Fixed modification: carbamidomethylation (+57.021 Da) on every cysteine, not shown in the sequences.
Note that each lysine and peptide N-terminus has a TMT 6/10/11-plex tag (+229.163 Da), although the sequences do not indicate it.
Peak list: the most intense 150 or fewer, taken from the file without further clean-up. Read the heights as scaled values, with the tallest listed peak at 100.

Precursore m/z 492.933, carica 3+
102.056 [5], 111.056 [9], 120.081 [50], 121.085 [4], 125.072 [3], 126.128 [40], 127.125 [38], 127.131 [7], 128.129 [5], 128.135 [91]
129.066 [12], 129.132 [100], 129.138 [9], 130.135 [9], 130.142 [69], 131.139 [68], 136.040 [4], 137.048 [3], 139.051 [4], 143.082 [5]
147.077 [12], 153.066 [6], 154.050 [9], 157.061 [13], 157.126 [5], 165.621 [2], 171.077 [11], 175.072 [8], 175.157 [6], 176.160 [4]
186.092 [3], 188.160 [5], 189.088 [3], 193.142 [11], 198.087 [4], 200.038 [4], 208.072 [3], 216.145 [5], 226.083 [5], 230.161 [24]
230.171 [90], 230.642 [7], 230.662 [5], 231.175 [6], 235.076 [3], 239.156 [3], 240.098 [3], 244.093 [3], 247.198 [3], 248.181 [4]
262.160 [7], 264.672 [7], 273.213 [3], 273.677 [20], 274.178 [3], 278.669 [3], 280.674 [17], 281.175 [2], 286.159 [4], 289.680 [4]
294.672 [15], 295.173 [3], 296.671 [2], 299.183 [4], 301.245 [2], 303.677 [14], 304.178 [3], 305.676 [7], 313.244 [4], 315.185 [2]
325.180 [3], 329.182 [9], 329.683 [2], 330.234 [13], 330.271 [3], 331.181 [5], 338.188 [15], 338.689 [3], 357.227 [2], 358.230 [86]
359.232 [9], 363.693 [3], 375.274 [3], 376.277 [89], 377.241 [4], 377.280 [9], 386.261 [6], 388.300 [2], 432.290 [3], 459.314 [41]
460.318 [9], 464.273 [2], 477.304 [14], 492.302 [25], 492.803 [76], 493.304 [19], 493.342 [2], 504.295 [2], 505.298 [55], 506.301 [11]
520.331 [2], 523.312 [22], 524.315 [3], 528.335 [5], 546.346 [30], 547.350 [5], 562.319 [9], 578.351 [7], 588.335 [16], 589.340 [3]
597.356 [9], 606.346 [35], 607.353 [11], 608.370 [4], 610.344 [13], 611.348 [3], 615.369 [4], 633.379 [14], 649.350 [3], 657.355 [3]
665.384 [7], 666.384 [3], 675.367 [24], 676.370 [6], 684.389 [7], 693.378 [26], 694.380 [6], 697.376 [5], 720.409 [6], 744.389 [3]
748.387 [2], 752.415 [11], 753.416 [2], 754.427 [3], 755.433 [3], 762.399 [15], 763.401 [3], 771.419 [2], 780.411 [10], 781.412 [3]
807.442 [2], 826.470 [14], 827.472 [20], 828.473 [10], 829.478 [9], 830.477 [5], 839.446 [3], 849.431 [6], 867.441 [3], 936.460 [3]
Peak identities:
376.277: y1 +K
523.312: y2 +M[+15.9949]
262.160: y2++
610.344: y3 +S
305.676: y3++
697.376: y4 +S
358.230: b1 +Q
505.298: b2 +F
606.346: b3 +T
693.378: b4 +S
780.411: b5 +S
867.441: b6 +S
459.314: y2-CH4SO
230.161: y2-CH4SO++
546.346: y3-CH4SO
273.677: y3-CH4SO++
296.671: y3-H2O++
633.379: y4-CH4SO
720.409: y5-CH4SO
807.442: y6-CH4SO
588.335: b3-H2O
675.367: b4-H2O
762.399: b5-H2O
849.431: b6-H2O
936.460: b7-H2O
330.234: a1
477.304: a2
578.351: a3
665.384: a4
752.415: a5
839.446: a6
147.077: SS-CO internal
157.061: SS-H2O internal
171.077: TS-H2O internal
175.072: SS internal
189.088: TS internal
235.076: SM[+15.9949] internal
120.081: imm F
230.171: intact tag
126.128: reporter ion
127.125: reporter ion
127.131: reporter ion
128.129: reporter ion
128.135: reporter ion
129.132: reporter ion
129.138: reporter ion
130.135: reporter ion
130.142: reporter ion
131.139: reporter ion
121.085: imm F isotope
230.662: y2-CH4SO++ isotope
231.175: intact tag isotope
274.178: y3-CH4SO++ isotope
359.232: b1 isotope
377.280: y1 isotope
460.318: y2-CH4SO isotope
506.301: b2 isotope
524.315: y2 isotope
547.350: y3-CH4SO isotope
589.340: b3-H2O isotope
607.353: b3 isotope
611.348: y3 isotope
666.384: a4 isotope
676.370: b4-H2O isotope
694.380: b4 isotope
753.416: a5 isotope
763.401: b5-H2O isotope
781.412: b5 isotope
Shortlist:
1) QFTSSSSM[+15.9949]K (confidence 99%)
PTMs: oxidation on M8; Elemental formula: C57[13C]8H107N13[15N]2O21S; Monoisotopic mass: 1475.7696 Da; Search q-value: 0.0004; Neutral mass: 1475.777 Da

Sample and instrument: Source organism: Mus musculus. The sample was digested using trypsin. Spectra were acquired on Q Exactive HF.